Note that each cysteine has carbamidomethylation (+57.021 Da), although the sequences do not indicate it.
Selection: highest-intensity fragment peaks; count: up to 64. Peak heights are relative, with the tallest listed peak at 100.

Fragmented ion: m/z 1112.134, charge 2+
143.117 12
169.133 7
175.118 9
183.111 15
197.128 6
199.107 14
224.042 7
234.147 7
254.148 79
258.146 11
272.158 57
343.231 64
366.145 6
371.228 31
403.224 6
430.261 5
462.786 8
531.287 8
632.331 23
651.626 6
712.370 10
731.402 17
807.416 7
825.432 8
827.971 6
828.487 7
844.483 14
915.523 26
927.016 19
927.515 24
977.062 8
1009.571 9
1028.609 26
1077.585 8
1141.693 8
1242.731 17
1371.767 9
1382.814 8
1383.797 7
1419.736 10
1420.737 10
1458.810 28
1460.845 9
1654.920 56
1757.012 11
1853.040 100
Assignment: LSAVPTPVSETILALVTQLDR (confidence 99%)
Modifications: none
Elemental formula: C99H171N25O32
Calculated monoisotopic mass: 2222.2522 Da
Matched intensity: 81%
Cleavages seen: 15 of 20
Residues the ladder does not order: L1-A3, P5-T6, P7-V8, L19-D20
Peak assignments:
y1	175.118
y3	403.224
y4	531.287
y5	632.331
y6	731.402
y7	844.483
y8	915.523
y9	1028.609
y10	1141.693
y11	1242.731
y12	1371.767
y13	1458.810
y15	1654.920
y15^2	827.971
y17	1853.040
y17^2	927.016
b3	272.158
b4	371.228
b2-H2O	183.111
b3-H2O	254.148
a4	343.231
int VP-CO	169.133
int VP	197.128
int PT	199.107
int SAV	258.146
y17^2 iso1	927.515

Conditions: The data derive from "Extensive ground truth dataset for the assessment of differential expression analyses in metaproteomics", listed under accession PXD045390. The protease used was trypsin. For these measurements the instrument was Orbitrap Exploris 480 and fragmentation was done by HCD.